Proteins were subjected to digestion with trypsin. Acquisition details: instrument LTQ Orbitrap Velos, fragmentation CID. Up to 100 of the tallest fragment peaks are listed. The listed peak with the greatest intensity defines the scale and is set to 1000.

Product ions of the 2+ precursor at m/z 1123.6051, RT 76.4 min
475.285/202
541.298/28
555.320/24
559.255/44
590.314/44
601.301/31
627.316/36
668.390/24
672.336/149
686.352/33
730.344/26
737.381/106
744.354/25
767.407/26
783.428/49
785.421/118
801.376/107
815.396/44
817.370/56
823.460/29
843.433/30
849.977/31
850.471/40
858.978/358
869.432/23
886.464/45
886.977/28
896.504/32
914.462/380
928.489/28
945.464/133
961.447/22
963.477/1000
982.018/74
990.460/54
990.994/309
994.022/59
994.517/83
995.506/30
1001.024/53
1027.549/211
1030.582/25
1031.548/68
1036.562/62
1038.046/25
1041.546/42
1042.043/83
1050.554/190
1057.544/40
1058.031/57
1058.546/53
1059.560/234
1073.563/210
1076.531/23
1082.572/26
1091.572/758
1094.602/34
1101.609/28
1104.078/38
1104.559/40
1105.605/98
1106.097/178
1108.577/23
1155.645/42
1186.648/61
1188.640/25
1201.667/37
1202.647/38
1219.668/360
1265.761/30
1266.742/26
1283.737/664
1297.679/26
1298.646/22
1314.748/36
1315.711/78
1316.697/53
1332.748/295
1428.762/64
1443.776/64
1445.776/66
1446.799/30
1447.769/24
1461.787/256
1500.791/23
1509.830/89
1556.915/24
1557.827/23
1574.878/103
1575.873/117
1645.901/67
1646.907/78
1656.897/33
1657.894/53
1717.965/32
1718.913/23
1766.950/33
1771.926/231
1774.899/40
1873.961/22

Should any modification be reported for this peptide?
No.

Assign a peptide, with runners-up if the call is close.
IAVMDAALEIKKPEFDTNLK (almost certain)

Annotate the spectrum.
- y4, 475.285
- y5, 590.314
- b6, 601.301
- b7, 672.336
- y6, 737.381
- b8-H2O, 767.407
- b8, 785.421
- y14^2, 823.460
- y15-H2O^2, 849.977
- y15-NH3^2, 850.471
- y15^2, 858.978
- b16^2, 886.464
- b9, 914.462
- y8-H2O, 945.464
- y8, 963.477
- y17^2, 982.018
- b10, 1027.549
- y18^2, 1031.548
- b19-H2O^2, 1041.546
- b19-NH3^2, 1042.043
- b19^2, 1050.554
- y19-NH3^2, 1058.546
- y9-H2O, 1073.563
- y9, 1091.572
- b11, 1155.645
- y10-H2O, 1201.667
- y10-NH3, 1202.647
- y10, 1219.668
- b12, 1283.737
- y11-H2O, 1314.748
- y11-NH3, 1315.711
- y11, 1332.748
- y12-H2O, 1443.776
- y12, 1461.787
- b14, 1509.830
- y13, 1574.878
- y13 13C, 1575.873
- y14, 1645.901
- y14 13C, 1646.907
- b15, 1656.897
- b15 13C, 1657.894
- b16, 1771.926

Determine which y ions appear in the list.
y4, y5, y6, y8, y9, y10, y11, y12, y13, y14, y15, y17 and y18.

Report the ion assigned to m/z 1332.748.
The peak at m/z 1332.748 is y11: the last 11 residues (IKKPEFDTNLK), charge 1+.

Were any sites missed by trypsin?
1, C-terminal to K11.